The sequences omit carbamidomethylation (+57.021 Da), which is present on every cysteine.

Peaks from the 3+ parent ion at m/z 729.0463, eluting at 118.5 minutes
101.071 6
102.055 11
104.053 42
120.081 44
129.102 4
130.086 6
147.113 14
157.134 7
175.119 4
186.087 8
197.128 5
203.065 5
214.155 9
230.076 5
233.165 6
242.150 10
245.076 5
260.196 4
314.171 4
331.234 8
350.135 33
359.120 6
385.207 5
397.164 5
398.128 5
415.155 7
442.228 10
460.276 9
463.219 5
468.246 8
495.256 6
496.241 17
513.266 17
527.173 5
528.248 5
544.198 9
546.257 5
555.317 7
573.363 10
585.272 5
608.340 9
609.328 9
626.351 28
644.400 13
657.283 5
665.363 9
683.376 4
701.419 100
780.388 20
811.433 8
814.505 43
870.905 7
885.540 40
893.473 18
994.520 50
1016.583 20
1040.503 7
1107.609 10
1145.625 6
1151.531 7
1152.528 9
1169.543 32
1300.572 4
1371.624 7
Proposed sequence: QIN(deam)GVIGQNDEMALGAIEAIK
Est. probability: 95%
PTMs: deamidation on N3
Calculated monoisotopic mass: 2184.1096 Da
Share of listed intensity explained: 69%
Precursor neutral mass: 2184.117 Da
Identified fragments: a1 at 101.071; imm(E) at 102.055; imm(M) at 104.053; y1-H2O at 129.102; y1-NH3 at 130.086; y1 at 147.113; int GQ at 186.087; a2 at 214.155; int ND at 230.076; b2 at 242.150; int DE at 245.076; y2 at 260.196; int AIE at 314.171; y3 at 331.234; int NDE at 359.120; int IN(deam)GV at 385.207; int GQND at 415.155; y4 at 460.276; b5-H2O at 495.256; b5-NH3 at 496.241; b5 at 513.266; y5 at 573.363; b6-H2O at 608.340; b6-NH3 at 609.328; b6 at 626.351; y6 at 644.400; b7-H2O at 665.363; b7 at 683.376; y7 at 701.419; y15(2+) at 780.388; b8 at 811.433; y8 at 814.505; y9 at 885.540; y10 at 1016.583; b10 at 1040.503; y11 at 1145.625; b11-H2O at 1151.531; b11-NH3 at 1152.528; b11 at 1169.543; b13 at 1371.624

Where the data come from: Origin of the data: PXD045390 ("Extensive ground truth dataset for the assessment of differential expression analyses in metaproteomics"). The digestion used trypsin. The instrument was Orbitrap Exploris 480, and the fragmentation method was HCD.